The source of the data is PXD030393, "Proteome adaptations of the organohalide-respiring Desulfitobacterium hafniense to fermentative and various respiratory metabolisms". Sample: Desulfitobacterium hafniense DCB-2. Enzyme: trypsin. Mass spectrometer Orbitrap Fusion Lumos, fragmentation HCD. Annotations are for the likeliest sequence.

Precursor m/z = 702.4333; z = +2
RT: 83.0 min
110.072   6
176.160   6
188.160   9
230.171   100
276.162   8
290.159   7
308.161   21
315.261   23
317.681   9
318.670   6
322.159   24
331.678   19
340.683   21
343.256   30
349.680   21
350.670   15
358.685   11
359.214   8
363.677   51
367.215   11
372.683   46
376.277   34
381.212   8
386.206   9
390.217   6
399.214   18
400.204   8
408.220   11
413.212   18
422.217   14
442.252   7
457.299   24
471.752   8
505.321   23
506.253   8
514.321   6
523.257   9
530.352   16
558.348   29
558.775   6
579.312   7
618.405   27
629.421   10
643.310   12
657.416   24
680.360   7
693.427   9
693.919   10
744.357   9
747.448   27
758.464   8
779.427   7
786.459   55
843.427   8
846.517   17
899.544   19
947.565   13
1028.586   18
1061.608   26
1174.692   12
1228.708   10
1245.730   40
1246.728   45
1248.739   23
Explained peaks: [(230.17, "intact tag"), (315.26, "a1"), (343.26, "b1"), (376.28, "y1"), (457.30, "b2"), (505.32, "y2"), (530.35, "a3"), (558.35, "b3"), (618.41, "y3"), (629.42, "a4"), (657.42, "b4"), (693.43, "precursor-H2O^2+"), (693.92, "precursor-NH3^2+"), (747.45, "y4"), (758.46, "a5"), (786.46, "b5"), (846.52, "y5"), (899.54, "b6"), (947.57, "y6"), (1028.59, "b7"), (1061.61, "y7")]
Rank 1: [TMT6plex]-LNTVEIEK[TMT6plex] (prob. 0.99)
Modifications: a TMT 6/10/11-plex tag on the N-terminus and a TMT 6/10/11-plex tag on K8
Calculated mass: 1402.8437 Da
Cleavages seen: 7 of 7
From protein: Uncharacterized protein (Dhaf_4653, B8FXP9)
Observed mass: 1402.852 Da
Order not shown by the fragments: none